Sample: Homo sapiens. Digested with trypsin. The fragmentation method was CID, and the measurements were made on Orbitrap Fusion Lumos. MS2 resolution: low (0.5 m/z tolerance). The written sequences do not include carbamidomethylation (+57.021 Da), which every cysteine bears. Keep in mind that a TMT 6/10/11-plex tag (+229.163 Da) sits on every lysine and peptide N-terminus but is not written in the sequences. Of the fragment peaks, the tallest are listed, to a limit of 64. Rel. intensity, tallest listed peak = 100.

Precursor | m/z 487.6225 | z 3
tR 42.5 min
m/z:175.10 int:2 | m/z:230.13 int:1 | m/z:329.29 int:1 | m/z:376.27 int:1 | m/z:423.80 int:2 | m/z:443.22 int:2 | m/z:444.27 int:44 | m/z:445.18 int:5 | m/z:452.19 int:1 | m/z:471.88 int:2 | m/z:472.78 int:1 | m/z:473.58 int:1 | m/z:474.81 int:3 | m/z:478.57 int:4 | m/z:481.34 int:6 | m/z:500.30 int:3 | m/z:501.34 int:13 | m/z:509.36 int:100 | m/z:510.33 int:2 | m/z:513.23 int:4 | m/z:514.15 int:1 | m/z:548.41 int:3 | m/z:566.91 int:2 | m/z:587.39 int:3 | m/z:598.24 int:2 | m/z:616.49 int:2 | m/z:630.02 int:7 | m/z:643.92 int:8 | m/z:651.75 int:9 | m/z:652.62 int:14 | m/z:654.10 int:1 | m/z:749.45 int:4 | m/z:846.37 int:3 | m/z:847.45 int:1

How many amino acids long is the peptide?
11 residues in total.

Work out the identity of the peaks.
{"175.10": "y1 +R", "513.23": "y4 +PQL", "509.36": "y9(2+)", "566.91": "y10(2+) +D", "444.27": "b2 +VD", "501.34": "b3 +G", "474.81": "b7(2+)", "587.39": "b9(2+) +PQ", "643.92": "b10(2+) +L", "749.45": "y6-17", "445.18": "b2 M+1", "514.15": "y4 M+1"}

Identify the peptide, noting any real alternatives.
  VDGPPPRPQLR - confident

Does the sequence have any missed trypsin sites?
There are none.

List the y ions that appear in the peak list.
y1, y4, y9 and y10.